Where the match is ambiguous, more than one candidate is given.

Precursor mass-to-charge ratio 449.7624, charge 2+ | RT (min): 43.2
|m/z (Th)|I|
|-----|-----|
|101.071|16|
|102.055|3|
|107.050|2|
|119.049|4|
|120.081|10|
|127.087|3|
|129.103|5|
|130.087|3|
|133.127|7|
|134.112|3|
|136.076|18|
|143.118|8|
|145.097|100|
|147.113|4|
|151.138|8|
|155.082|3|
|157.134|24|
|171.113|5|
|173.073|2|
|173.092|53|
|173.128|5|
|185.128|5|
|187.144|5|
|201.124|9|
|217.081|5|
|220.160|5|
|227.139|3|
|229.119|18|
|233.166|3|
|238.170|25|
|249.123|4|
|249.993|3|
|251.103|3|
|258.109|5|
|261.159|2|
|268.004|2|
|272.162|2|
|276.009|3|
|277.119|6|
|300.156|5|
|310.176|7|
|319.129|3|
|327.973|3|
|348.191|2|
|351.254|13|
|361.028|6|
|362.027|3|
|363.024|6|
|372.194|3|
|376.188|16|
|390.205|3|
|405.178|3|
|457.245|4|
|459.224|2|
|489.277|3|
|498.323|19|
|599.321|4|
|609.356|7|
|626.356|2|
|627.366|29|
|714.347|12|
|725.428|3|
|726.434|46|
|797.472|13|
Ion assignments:
| m/z | ion |
|---|---|
| 145.097 | a2 |
| 173.092 | b2 |
| 726.434 | y6 |
| 627.366 | y5 |
| 238.170 | y2 |
| 498.323 | y4 |
| 229.119 | VE internal |
| 376.188 | VEF internal |
| 351.254 | y3 |
| 797.472 | y7 |
| 120.081 | imm. F |
| 201.124 | LS internal |
| 143.118 | AV-CO internal |
| 151.138 | y1 |
| 609.356 | y5-H2O |
| 133.127 | y1-H2O |
| 277.119 | EF internal |
| 220.160 | y2-H2O |
| 171.113 | AV internal |
| 300.156 | AVE internal |
| 173.128 | LS-CO internal |
| 249.123 | EF-CO internal |
| 155.082 | b2-H2O |
| 390.205 | EFL internal |
| 102.055 | imm. E |
| 233.166 | FL-CO internal |
| 134.112 | y1-NH3 |
| 372.194 | EFL-H2O internal |
| 348.191 | FLS internal |
| 272.162 | b3 |
| 261.159 | FL internal |
Best match: TAVEFLSK[Label:2H(4)] (confident, 99%)
Modifications: a SILAC label on K8
Chemical formula: C41H63[2H]4N9O13
Theoretical neutral mass: 897.5109 Da
Cleavages seen: 7 of 7
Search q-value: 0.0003
Taxon: Homo sapiens
Observed mass: 897.510 Da
Stretches of unproven order: none

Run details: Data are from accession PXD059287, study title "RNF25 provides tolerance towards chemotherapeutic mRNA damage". In terms of species, the sample is from Homo sapiens. Recorded for this sample: strain: HAP1; material: cells; dose: 5 µM; time: 4 hours; extract: diGly (ubiquitin remnant) peptide enrichment. The sample was digested using trypsin. Recorded with HCD fragmentation (instrument: Q Exactive Plus).